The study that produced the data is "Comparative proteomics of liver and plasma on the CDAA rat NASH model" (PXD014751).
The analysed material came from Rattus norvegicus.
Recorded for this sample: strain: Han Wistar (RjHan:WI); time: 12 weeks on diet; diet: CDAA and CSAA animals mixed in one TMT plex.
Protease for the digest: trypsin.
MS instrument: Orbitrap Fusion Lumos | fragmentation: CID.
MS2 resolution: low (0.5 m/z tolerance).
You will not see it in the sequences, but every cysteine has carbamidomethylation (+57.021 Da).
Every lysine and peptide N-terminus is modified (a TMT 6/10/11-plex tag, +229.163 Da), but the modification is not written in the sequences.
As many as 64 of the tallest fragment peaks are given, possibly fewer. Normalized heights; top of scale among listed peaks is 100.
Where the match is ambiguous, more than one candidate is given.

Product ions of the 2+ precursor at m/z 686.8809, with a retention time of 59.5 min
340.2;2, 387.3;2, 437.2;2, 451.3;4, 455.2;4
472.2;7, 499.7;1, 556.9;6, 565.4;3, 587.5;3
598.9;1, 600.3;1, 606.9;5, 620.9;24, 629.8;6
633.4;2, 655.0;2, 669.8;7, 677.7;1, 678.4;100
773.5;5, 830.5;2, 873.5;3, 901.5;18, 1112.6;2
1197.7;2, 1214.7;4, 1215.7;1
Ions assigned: y4 472.2, b1 587.5, b3 773.5, b4 830.5, b5 901.5, b5^2 451.3, b7 1112.6, b7^2 556.9, b8^2 620.9, y4-17 455.2, a5 873.5
Proposed peptide: KGEGAPNQN (0.99)
PTMs: only the fixed ones
Calculated monoisotopic mass: 1371.7512 Da
Error: -2.9 ppm
Intensity explained: 35%
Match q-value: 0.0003
Protein's organism: Rattus norvegicus
Measured neutral mass: 1371.747 Da
Stretches of unproven order: G2-E3, P6-N7